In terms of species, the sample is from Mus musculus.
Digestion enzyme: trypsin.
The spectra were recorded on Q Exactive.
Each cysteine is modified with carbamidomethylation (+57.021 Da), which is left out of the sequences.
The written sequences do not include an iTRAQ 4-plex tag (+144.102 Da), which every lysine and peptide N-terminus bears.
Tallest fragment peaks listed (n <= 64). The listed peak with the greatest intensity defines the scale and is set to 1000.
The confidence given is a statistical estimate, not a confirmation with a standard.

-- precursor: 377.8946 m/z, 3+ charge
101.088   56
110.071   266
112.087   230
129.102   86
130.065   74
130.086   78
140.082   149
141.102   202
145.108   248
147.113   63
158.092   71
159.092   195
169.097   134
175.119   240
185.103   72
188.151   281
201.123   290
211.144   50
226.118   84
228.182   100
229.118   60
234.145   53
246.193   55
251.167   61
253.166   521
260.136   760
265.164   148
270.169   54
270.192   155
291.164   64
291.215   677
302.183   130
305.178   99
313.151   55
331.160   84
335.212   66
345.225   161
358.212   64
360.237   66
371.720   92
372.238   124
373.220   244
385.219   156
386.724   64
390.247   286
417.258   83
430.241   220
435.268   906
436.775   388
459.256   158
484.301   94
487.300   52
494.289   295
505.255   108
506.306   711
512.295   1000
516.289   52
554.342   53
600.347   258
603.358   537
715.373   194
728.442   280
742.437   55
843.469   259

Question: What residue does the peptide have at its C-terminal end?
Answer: That is lysine (K).

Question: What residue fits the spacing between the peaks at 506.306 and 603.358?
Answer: Peak-to-peak difference 97.052; matches proline (P), residue mass 97.053.

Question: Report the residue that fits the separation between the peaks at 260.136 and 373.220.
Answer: Gap 113.084: leucine or isoleucine (L/I), residue mass 113.084.

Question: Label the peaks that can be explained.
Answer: [(291.215, "y1 +K"), (435.268, "y3 +GS"), (506.306, "y4 +A"), (603.358, "y5 +P"), (302.183, "y5++"), (436.775, "y7++ +LR"), (260.136, "b1 +D"), (373.220, "b2 +L"), (265.164, "b3++ +R"), (360.237, "y2-H2O"), (417.258, "y3-H2O"), (742.437, "y6-NH3"), (371.720, "y6-NH3++"), (512.295, "b3-NH3"), (305.178, "b4-NH3++"), (345.225, "a2"), (141.102, "int. PA-CO"), (169.097, "int. PA"), (226.118, "int. PAG"), (270.192, "int. LR"), (313.151, "int. PAGS"), (112.087, "R-NH3 immonium"), (145.108, "whole tag")]

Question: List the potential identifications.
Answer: DLRPAGSK
Match probability: 0.99
Also possible: n/a

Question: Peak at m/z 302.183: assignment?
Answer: The ion at m/z 302.183 is y5++, corresponding to the last 5 residues (PAGSK), charge 2+.

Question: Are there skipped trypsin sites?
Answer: Zero.

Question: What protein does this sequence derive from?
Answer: Very-long-chain enoyl-CoA reductase (Tecr, Q9CY27), residues 217 to 224.

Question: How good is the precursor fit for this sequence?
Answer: The m/z calculates to 377.8957, so the error is -2.8 ppm.